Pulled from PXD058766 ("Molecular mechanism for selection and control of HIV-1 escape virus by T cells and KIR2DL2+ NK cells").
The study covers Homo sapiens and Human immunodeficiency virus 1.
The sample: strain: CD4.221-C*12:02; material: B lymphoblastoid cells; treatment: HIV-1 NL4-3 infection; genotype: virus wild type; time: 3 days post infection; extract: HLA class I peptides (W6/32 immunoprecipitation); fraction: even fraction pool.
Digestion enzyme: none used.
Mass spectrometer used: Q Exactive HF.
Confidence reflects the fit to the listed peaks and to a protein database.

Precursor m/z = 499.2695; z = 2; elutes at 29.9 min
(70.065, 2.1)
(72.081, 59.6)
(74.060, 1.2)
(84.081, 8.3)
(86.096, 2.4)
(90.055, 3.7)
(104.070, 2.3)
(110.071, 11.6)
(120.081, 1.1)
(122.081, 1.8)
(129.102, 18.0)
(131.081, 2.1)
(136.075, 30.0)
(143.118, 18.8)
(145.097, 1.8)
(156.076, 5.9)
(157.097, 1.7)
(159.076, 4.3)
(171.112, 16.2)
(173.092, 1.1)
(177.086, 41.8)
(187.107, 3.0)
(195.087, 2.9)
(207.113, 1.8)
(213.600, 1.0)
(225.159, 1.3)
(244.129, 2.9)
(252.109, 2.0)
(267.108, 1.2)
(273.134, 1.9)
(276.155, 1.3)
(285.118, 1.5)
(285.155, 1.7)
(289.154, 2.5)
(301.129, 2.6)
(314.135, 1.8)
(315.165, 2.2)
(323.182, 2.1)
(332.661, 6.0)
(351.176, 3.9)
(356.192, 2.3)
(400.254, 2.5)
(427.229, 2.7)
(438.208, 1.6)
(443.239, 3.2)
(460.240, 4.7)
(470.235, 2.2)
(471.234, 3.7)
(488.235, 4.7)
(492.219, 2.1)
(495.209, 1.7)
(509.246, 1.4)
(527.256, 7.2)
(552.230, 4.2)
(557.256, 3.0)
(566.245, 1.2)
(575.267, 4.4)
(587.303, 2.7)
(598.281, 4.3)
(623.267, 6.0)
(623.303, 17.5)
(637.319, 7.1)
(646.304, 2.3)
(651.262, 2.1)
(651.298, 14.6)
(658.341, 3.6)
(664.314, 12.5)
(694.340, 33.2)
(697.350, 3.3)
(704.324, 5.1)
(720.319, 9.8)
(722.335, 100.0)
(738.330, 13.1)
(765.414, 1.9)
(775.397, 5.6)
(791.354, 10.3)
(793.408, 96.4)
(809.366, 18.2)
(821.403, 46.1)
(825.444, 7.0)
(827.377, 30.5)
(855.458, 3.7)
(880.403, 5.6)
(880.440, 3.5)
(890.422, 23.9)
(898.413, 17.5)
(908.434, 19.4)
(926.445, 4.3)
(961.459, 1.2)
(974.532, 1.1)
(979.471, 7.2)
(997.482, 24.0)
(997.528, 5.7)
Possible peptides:
  TAKVAEIEH	good
Mods: none
Chemical formula: C43H72N12O15
Monoisotopic mass: 996.5240 Da
Mass error: +0.4 ppm
Share of listed intensity explained: 13%
Bonds covered: 5 of 8
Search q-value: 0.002
From protein: T-complex protein 1 subunit beta (CCT2, P78371)
Location: 261-269
Neutral mass: 996.524 Da
Marked peaks:
| m/z | ion |
|---|---|
| 156.076 | y1+ |
| 285.118 | y2+ |
| 598.281 | y5+ |
| 697.350 | y6+ |
| 825.444 | y7+ |
| 173.092 | b2+ |
| 400.254 | b4+ |
| 267.108 | y2-H2O+ |
| 74.060 | a1+ |
| 145.097 | a2+ |
| 997.528 | precursor+ |
| 72.081 | immonium V |
| 84.081 | immonium K-NH3 |
| 86.096 | immonium L/I |
| 110.071 | immonium H |